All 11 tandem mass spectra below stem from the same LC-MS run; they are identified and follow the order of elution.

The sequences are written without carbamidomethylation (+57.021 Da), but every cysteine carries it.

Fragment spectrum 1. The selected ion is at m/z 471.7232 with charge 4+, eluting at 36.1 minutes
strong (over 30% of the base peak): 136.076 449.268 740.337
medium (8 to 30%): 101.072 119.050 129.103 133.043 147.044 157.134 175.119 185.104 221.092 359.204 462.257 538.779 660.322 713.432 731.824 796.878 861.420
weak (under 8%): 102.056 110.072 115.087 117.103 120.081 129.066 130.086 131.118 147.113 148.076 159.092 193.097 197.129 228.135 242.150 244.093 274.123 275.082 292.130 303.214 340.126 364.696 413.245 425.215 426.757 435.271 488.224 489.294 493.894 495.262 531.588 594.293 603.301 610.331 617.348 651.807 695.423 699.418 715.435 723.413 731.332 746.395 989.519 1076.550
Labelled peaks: 175.12 -> y1; 303.21 -> y2; 489.29 -> y3; 617.35 -> y4; 746.40 -> y5; 861.42 -> y6; 989.52 -> y7; 495.26 -> y7^2+; 1076.55 -> y8; 538.78 -> y8^2+; 603.30 -> y9^2+; 660.32 -> y10^2+; 740.34 -> y11^2+; 493.89 -> y11^3+; 796.88 -> y12^2+; 531.59 -> y12^3+; 221.09 -> b2; 292.13 -> b3; 364.70 -> y5-H2O^2+; 594.29 -> y9-H2O^2+; 651.81 -> y10-NH3^2+; 731.33 -> y11-H2O^2+; 731.82 -> y11-NH3^2+; 274.12 -> b3-H2O; 193.10 -> a2; 129.07 -> GA internal; 242.15 -> GAL internal; 244.09 -> NE internal; 275.08 -> CN internal; 101.07 -> immonium Q; 102.06 -> immonium E; 133.04 -> immonium C(cam); 136.08 -> immonium Y; 159.09 -> immonium W
Candidates, best first:
1. YGALCNESKDEQWKR: 99%
Matched intensity: 55%

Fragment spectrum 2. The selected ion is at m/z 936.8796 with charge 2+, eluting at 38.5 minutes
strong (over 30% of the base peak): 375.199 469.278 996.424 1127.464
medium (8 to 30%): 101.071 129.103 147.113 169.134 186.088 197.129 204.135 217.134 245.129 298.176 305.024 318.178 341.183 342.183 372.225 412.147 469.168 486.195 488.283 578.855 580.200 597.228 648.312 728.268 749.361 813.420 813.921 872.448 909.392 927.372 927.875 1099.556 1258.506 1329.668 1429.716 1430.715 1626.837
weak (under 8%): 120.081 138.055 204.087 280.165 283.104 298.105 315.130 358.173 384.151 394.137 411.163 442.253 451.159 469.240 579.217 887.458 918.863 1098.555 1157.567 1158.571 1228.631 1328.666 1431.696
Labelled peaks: 147.11 -> y1; 204.14 -> y2; 318.18 -> y3; 375.20 -> y4; 488.28 -> y5; 648.31 -> y6; 749.36 -> y7; 909.39 -> y8; 996.42 -> y9; 1127.46 -> y10; 1258.51 -> y11; 186.09 -> b2; 315.13 -> b3; 486.20 -> b5; 129.10 -> y1-H2O; 358.17 -> y4-NH3; 298.11 -> b3-NH3; 411.16 -> b4-H2O; 412.15 -> b4-NH3; 469.17 -> b5-NH3; 597.23 -> b6-NH3; 728.27 -> b7-NH3; 101.07 -> a1; 927.37 -> precursor-H2O^2+; 927.88 -> precursor-H2O^2+ M+1
Candidates, best first:
1. QGENGQMMSCTCLGNGK isolated at M+1: 90%
Matched intensity: 45%

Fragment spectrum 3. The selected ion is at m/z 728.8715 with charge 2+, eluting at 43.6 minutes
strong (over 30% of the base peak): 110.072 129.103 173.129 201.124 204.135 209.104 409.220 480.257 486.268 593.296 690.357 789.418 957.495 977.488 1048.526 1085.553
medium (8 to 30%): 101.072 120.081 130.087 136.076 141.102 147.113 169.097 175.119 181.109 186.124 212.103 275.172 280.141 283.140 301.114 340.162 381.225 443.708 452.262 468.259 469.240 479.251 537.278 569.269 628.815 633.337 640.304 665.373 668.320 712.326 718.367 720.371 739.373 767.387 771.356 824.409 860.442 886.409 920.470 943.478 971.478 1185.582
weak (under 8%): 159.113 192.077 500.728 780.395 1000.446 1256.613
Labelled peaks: 147.11 -> y1; 204.14 -> y2; 275.17 -> y3; 486.27 -> y5; 633.34 -> y6; 690.36 -> y7; 920.47 -> y9; 977.49 -> y10; 1048.53 -> y11; 1185.58 -> y12; 593.30 -> y12^2+; 1256.61 -> y13; 628.82 -> y13^2+; 201.12 -> b2; 409.22 -> b4; 480.26 -> b5; 537.28 -> b6; 668.32 -> b7; 767.39 -> b8; 824.41 -> b9; 971.48 -> b10; 129.10 -> y1-H2O; 130.09 -> y1-NH3; 186.12 -> y2-H2O; 469.24 -> y5-NH3; 173.13 -> a2; 381.23 -> a4; 452.26 -> a5; 943.48 -> a10; 181.11 -> AH-CO internal; 209.10 -> AH internal; 212.10 -> PN internal; 280.14 -> AHA internal; 283.14 -> PNA internal; 340.16 -> PNAG internal; 110.07 -> immonium H; 120.08 -> immonium F
Candidates, best first:
1. TVAHAGMVGFPNAGK: 99%
Matched intensity: 69%

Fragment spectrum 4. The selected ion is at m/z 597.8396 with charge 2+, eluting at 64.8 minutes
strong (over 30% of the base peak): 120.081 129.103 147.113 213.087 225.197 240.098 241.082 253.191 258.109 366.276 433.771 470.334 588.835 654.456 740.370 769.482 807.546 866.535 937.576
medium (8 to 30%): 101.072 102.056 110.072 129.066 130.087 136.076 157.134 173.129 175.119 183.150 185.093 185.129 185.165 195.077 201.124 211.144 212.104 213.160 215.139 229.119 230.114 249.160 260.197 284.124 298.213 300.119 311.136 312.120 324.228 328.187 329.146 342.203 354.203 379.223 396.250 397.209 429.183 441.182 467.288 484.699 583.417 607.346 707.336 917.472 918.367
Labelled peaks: 147.11 -> y1; 260.20 -> y2; 470.33 -> y4; 583.42 -> y5; 654.46 -> y6; 769.48 -> y7; 866.54 -> y8; 433.77 -> y8^2+; 937.58 -> y9; 258.11 -> b2; 329.15 -> b3; 129.10 -> y1-H2O; 130.09 -> y1-NH3; 240.10 -> b2-H2O; 241.08 -> b2-NH3; 311.14 -> b3-H2O; 312.12 -> b3-NH3; 707.34 -> b7-H2O; 917.47 -> b9-H2O; 101.07 -> a1; 230.11 -> a2; 588.84 -> precursor-H2O^2+; 157.13 -> AL-CO internal; 183.15 -> LP-CO internal; 185.09 -> PD-CO internal; 185.13 -> AL internal; 211.14 -> LP internal; 213.09 -> PD internal; 284.12 -> APD internal; 324.23 -> LPL internal; 397.21 -> PDAL internal; 607.35 -> PDALPL internal; 102.06 -> immonium E
Candidates, best first:
1. QEAPDALPLLK: 99%
Matched intensity: 58%

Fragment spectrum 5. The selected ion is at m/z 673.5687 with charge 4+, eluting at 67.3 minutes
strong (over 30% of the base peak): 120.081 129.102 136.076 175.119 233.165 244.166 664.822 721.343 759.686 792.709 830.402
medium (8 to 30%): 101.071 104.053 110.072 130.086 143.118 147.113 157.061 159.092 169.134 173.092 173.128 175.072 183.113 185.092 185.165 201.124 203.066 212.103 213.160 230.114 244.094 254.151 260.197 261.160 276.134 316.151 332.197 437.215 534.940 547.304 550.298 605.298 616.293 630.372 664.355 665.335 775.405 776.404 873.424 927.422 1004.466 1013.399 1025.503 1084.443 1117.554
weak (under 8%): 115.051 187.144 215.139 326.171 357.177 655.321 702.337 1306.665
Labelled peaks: 175.12 -> y1; 547.30 -> y4; 534.94 -> y12^3+; 616.29 -> y14^3+; 721.34 -> y17^3+; 759.69 -> y18^3+; 792.71 -> y19^3+; 830.40 -> y20^3+; 203.07 -> b2; 316.15 -> b3; 175.07 -> a2; 101.07 -> immonium Q; 104.05 -> immonium M
Candidates, best first:
1. SDIVDSLDEDRLREQEEDQMLR: 90%
Matched intensity: 34%

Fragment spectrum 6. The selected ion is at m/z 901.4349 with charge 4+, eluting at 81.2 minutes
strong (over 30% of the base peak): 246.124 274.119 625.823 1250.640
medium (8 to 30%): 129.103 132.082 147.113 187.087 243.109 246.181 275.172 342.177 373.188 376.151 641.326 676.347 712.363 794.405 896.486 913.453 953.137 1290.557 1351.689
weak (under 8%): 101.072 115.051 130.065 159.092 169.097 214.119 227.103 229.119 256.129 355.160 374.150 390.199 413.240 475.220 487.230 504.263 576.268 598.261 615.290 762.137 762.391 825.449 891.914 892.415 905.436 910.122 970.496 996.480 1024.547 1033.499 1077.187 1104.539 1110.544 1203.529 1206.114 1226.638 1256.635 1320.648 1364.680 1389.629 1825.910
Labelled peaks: 147.11 -> y1; 246.18 -> y2; 504.26 -> y4; 641.33 -> y5; 712.36 -> y6; 825.45 -> y7; 896.49 -> y8; 1024.55 -> y9; 1250.64 -> y11; 625.82 -> y11^2+; 1351.69 -> y12; 676.35 -> y12^2+; 1825.91 -> y16; 913.45 -> y16^2+; 1206.11 -> y22^2+; 1256.64 -> y23^2+; 996.48 -> y27^3+; 1077.19 -> y29^3+; 274.12 -> b2; 373.19 -> b3; 487.23 -> b4; 615.29 -> b5; 1033.50 -> b28^3+; 129.10 -> y1-H2O; 598.26 -> b5-NH3; 246.12 -> a2; 214.12 -> VN internal; 227.10 -> PE internal; 229.12 -> EV internal; 243.11 -> NQ internal; 342.18 -> VNQ internal; 355.16 -> PEQ internal; 374.15 -> NQM internal; 376.15 -> PYD internal; 475.22 -> PYDV internal; 576.27 -> PYDVT internal; 101.07 -> immonium Q; 159.09 -> immonium W
Candidates, best first:
1. SWVNQMESQTGEASKLPYDVTPEQALAHEEVK isolated at M+1: 90%
Matched intensity: 75%

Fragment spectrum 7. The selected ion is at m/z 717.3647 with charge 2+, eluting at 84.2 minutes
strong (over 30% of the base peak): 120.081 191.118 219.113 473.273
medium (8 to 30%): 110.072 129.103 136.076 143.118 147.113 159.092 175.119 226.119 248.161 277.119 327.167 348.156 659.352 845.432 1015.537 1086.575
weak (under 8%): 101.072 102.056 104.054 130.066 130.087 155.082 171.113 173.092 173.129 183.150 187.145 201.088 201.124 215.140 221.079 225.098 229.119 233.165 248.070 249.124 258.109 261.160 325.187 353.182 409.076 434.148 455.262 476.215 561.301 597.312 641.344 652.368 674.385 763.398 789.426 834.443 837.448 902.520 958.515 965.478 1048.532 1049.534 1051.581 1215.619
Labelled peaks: 147.11 -> y1; 248.16 -> y2; 473.27 -> y4; 659.35 -> y5; 845.43 -> y6; 958.52 -> y7; 1015.54 -> y8; 1086.58 -> y9; 1215.62 -> y10; 219.11 -> b2; 348.16 -> b3; 476.22 -> b5; 129.10 -> y1-H2O; 130.09 -> y1-NH3; 455.26 -> y4-H2O; 641.34 -> y5-H2O; 191.12 -> a2; 143.12 -> GI-CO internal; 171.11 -> GI internal; 173.09 -> EA-CO internal; 201.09 -> EA internal; 226.12 -> PQ internal; 249.12 -> FE-CO internal; 258.11 -> EAG internal; 277.12 -> FE internal; 327.17 -> PQT internal; 101.07 -> immonium Q; 102.06 -> immonium E; 120.08 -> immonium F; 159.09 -> immonium W
Candidates, best first:
1. AFEAGIWWPQTK: 99%
Matched intensity: 71%

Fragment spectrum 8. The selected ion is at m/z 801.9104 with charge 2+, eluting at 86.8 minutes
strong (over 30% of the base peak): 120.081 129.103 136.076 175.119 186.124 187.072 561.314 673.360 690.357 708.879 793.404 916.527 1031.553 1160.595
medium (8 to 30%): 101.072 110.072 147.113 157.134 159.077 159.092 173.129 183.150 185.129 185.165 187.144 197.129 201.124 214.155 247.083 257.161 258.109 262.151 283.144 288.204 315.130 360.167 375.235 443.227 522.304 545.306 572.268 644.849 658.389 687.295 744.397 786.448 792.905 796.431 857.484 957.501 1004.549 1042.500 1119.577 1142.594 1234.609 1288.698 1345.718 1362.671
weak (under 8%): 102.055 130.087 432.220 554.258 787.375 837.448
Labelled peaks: 175.12 -> y1; 262.15 -> y2; 375.24 -> y3; 561.31 -> y4; 690.36 -> y5; 916.53 -> y7; 1031.55 -> y8; 1160.60 -> y9; 1288.70 -> y10; 644.85 -> y10^2+; 1345.72 -> y11; 673.36 -> y11^2+; 708.88 -> y12^2+; 744.40 -> y13^2+; 187.07 -> b2; 258.11 -> b3; 315.13 -> b4; 443.23 -> b5; 572.27 -> b6; 687.30 -> b7; 1042.50 -> b10; 1142.59 -> y9-H2O; 554.26 -> b6-H2O; 159.08 -> a2; 792.91 -> precursor-H2O^2+; 793.40 -> precursor-NH3^2+; 173.13 -> LS-CO internal; 186.12 -> GK internal; 201.12 -> LS internal; 257.16 -> AGK internal; 102.06 -> immonium E; 159.09 -> immonium W
Candidates, best first:
1. DAAGKEDIIEWLSR: 99%
Matched intensity: 65%

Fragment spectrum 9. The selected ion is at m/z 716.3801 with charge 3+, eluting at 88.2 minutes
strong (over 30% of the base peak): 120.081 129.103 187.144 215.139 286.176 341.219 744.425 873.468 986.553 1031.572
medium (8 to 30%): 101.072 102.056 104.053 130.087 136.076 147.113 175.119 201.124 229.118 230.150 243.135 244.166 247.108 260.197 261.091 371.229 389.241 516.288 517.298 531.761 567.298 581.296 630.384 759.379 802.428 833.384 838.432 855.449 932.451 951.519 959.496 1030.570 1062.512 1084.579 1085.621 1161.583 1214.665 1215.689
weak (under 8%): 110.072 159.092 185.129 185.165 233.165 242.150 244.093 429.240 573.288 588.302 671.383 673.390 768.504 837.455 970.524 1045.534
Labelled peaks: 147.11 -> y1; 260.20 -> y2; 389.24 -> y3; 517.30 -> y4; 630.38 -> y5; 744.43 -> y6; 873.47 -> y7; 986.55 -> y8; 1085.62 -> y9; 1214.67 -> y10; 959.50 -> y16^2+; 230.15 -> b2; 673.39 -> b6; 802.43 -> b7; 1062.51 -> b9; 531.76 -> b9^2+; 1161.58 -> b10; 581.30 -> b10^2+; 759.38 -> b13^2+; 129.10 -> y1-H2O; 130.09 -> y1-NH3; 371.23 -> y3-H2O; 101.07 -> immonium Q; 102.06 -> immonium E; 104.05 -> immonium M
Candidates, best first:
1. TKDSKLEMEVLENLQELK: 99%
Matched intensity: 49%

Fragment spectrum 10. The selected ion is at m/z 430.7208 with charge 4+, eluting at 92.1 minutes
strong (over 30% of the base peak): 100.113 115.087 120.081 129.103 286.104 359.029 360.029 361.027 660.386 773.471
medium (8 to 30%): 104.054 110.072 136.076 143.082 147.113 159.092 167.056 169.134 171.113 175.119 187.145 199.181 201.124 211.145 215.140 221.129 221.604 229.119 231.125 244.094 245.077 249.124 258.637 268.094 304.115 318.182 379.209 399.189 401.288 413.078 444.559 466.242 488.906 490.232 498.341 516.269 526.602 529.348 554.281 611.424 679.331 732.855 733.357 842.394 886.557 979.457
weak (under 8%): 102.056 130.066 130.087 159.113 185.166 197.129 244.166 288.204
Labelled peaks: 175.12 -> y1; 379.21 -> y3; 516.27 -> y4; 258.64 -> y4^2+; 679.33 -> y5; 842.39 -> y6; 979.46 -> y7; 490.23 -> y7^2+; 554.28 -> y8^2+; 732.86 -> y11^2+; 488.91 -> y11^3+; 526.60 -> y12^3+; 143.08 -> b1; 115.09 -> a1; 102.06 -> immonium E; 110.07 -> immonium H; 120.08 -> immonium F; 136.08 -> immonium Y; 733.36 -> y11^2+ M+1
Candidates, best first:
1. [Carbamyl]-VLDELKHYYHGFR: 99%
Matched intensity: 29%

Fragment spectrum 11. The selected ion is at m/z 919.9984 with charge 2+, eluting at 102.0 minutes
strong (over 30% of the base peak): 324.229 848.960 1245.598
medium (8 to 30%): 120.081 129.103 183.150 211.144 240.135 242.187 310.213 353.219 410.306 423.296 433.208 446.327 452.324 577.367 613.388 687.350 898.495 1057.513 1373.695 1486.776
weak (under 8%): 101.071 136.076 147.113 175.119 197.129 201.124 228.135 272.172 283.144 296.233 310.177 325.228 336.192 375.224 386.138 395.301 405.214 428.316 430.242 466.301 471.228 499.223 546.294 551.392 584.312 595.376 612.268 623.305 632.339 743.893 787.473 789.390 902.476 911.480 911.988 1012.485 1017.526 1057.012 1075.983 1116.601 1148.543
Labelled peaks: 175.12 -> y1; 272.17 -> y2; 430.24 -> y4; 789.39 -> y7; 902.48 -> y8; 1148.54 -> y10; 1245.60 -> y11; 623.31 -> y11^2+; 1373.70 -> y12; 687.35 -> y12^2+; 1486.78 -> y13; 743.89 -> y13^2+; 848.96 -> y15^2+; 240.14 -> b2; 353.22 -> b3; 466.30 -> b4; 577.37 -> b5-NH3; 325.23 -> a3; 911.48 -> precursor-NH3^2+; 183.15 -> PI-CO internal; 211.14 -> PI internal; 242.19 -> LK internal; 324.23 -> PIL internal; 452.32 -> PILK internal; 911.99 -> precursor-NH3^2+ M+1
Candidates, best first:
1. [Carbamyl]-VPILKPMDLMVEASPR: 99%
Matched intensity: 58%

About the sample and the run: Species sampled: Homo sapiens. Experimental condition: material: bladder tissue; method: LC-MS/MS, Q Exactive HF. Digest: trypsin. Note that fragmentation was by HCD.